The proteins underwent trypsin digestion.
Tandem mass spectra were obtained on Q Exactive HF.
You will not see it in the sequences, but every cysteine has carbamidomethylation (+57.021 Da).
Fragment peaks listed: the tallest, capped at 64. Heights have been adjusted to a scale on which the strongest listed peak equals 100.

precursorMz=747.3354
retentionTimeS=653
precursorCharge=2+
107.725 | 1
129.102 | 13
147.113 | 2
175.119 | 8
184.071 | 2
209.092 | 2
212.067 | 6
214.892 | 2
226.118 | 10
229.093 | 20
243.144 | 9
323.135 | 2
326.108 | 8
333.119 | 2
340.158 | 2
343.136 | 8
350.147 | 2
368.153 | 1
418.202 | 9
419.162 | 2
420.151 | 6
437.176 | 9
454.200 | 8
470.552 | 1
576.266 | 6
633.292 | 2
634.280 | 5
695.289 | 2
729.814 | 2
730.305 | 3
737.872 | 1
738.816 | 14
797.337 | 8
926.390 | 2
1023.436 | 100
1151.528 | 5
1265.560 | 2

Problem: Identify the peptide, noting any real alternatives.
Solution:
#1 NNNKPEYTDNER - high, 99%

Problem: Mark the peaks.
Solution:
* 175.119 = y1
* 418.202 = y3
* 634.280 = y5
* 797.337 = y6
* 926.390 = y7
* 1023.436 = y8
* 1151.528 = y9
* 576.266 = y9²⁺
* 1265.560 = y10
* 633.292 = y10²⁺
* 229.093 = b2
* 343.136 = b3
* 212.067 = b2-NH3
* 326.108 = b3-NH3
* 454.200 = b4-NH3
* 340.158 = b6-H2O²⁺
* 738.816 = precursor-NH3²⁺
* 243.144 = internal-NK